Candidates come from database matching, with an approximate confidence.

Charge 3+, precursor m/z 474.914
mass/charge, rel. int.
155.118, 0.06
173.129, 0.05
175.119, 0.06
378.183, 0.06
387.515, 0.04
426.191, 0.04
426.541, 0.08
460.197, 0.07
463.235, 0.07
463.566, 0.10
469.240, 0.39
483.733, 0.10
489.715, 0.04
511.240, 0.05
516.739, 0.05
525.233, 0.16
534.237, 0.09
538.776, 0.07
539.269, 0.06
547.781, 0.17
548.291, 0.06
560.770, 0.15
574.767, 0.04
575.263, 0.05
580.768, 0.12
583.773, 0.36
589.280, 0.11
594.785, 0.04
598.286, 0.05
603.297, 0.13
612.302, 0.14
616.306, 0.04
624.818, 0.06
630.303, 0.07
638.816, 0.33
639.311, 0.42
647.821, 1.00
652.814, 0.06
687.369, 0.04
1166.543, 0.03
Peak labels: nothing assigned
What it could be: unknown
Precursor neutral mass: 1421.720 Da

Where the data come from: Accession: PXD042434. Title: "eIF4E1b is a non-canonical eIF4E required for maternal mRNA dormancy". Organism(s): Danio rerio. Digest: trypsin. Fragmentation = HCD.